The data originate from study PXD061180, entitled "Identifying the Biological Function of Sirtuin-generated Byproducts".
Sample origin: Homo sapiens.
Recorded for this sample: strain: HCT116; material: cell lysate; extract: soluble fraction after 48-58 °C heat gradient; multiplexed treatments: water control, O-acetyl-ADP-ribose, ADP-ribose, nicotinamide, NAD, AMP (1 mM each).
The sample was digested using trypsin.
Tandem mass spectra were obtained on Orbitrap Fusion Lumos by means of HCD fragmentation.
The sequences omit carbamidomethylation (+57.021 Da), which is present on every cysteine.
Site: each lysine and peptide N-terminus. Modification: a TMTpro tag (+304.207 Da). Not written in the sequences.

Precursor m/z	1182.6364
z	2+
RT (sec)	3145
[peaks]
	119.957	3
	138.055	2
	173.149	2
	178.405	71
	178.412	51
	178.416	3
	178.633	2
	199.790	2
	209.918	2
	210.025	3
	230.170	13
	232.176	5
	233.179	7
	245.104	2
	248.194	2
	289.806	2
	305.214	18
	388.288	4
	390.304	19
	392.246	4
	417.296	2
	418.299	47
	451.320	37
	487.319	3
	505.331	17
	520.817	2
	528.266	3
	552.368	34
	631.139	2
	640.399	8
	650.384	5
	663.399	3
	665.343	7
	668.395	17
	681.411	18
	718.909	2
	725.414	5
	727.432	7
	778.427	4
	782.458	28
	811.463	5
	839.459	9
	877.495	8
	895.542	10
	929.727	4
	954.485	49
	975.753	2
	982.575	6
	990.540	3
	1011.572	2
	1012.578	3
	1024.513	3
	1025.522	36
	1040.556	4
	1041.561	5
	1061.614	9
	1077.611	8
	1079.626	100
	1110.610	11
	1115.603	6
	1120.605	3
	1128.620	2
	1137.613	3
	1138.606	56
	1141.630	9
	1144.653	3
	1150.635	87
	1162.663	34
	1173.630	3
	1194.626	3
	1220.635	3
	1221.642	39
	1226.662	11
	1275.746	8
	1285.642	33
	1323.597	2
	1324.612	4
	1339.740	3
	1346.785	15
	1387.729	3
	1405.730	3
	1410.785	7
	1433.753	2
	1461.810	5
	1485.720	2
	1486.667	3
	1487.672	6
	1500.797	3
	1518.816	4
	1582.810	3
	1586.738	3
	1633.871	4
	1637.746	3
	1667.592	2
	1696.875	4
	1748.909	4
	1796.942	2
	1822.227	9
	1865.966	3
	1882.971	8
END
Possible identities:
- ISYGNDALM[+15.9949]PSLTETK (0.99)
Chemical formula: C91[13C]14H172N20[15N]4O34S | Theoretical neutral mass: 2363.2540 Da | Error: +1.8 ppm | Matched intensity: 72% | Bond coverage: 15 of 15 | Protein: Amyloid-beta precursor protein (APP, P05067) | Residues: 586-601 | Residues whose order the peaks leave open: none
Ions assigned:
| m/z | ion |
|---|---|
| 1079.626 | y7+ |
| 1150.635 | p-CH4SO++ |
| 1138.606 | b8+ |
| 954.485 | b6+ |
| 418.299 | b1+ |
| 1221.642 | b9-CH4SO+ |
| 451.320 | y1+ |
| 1025.522 | b7+ |
| 1162.663 | y8-CH4SO+ |
| 552.368 | y2+ |
| 1285.642 | b9+ |
| 782.458 | y4+ |
| 390.304 | a1+ |
| 681.411 | y3+ |
| 305.214 | intact tag |
| 668.395 | b3+ |
| 505.331 | b2+ |
| 1346.785 | y10-CH4SO+ |
| 1110.610 | a8+ |
| 1226.662 | y8+ |
| 895.542 | y5+ |
| 839.459 | b5+ |
| 1061.614 | y7-H2O+ |
| 640.399 | a3+ |
| 1275.746 | y9-CH4SO+ |
| 1882.971 | y15-CH4SO+ |
| 1410.785 | y10+ |
| 982.575 | y6+ |
| 1461.810 | y11-CH4SO+ |
| 725.414 | b4+ |
| 811.463 | a5+ |
| 650.384 | b3-H2O+ |
| 1518.816 | b12-CH4SO+ |
| 1748.909 | b14-CH4SO+ |
| 1696.875 | y13+ |
| 487.319 | b2-H2O+ |
| 663.399 | y3-H2O+ |
| 1339.740 | y9+ |
| 1173.630 | p-H2O++ |
| 1405.730 | b11-CH4SO+ |
| 1582.810 | b12+ |
| 1120.605 | b8-H2O+ |
| 528.266 | internal PSLTE |